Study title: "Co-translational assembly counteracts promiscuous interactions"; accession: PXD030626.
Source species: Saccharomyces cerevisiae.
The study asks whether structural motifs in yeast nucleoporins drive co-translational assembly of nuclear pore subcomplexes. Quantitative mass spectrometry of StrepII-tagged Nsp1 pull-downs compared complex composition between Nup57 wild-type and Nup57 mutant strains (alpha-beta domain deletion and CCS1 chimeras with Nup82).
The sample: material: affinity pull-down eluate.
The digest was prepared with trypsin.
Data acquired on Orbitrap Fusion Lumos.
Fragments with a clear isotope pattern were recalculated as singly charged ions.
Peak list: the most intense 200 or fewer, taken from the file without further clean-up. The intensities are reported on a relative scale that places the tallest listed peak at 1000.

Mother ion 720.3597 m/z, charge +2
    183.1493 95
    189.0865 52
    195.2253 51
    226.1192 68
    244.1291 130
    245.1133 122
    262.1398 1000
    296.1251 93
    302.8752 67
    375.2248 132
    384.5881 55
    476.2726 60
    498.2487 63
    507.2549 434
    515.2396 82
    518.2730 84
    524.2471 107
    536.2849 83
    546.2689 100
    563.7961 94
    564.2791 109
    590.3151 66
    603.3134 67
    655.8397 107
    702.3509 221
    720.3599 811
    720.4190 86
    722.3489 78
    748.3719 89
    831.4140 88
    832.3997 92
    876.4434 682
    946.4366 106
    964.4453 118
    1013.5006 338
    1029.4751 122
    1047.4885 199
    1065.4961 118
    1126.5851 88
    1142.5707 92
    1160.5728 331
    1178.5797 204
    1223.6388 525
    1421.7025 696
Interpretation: ESPLHGTQNTIN[+0.9840]K
Confidence: highly likely
Other possibilities: none
Modifications: deamidation on N12
Calculated monoisotopic mass: 1438.7052 Da
Precursor error: -0.3 ppm
Bonds covered: 10 of 12
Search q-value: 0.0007
From protein: Avidin (AVD, P02701)
Residues: 70-82
Organism: Gallus gallus
Measured neutral mass: 1438.705 Da
Ions assigned: 189.09 (a2) | 244.13 (y2-H2O) | 245.11 (y2-NH3) | 262.14 (y2) | 296.13 (b3-H2O) | 375.22 (y3) | 476.27 (y4) | 498.25 (y9-H2O²⁺) | 507.25 (y9²⁺) | 524.25 (b10-H2O²⁺) | 536.28 (a5) | 546.27 (b5-H2O) | 563.80 (y10²⁺) | 564.28 (b5) | 590.32 (y5) | 603.31 (y11-H2O²⁺) | 655.84 (y12²⁺) | 720.36 (p²⁺) | 722.35 (b7) | 832.40 (b8-H2O) | 876.44 (y8) | 946.44 (b9-H2O) | 964.45 (b9) | 1013.50 (y9) | 1047.49 (b10-H2O) | 1065.50 (b10) | 1126.59 (y10) | 1160.57 (b11-H2O) | 1178.58 (b11) | 1223.64 (y11)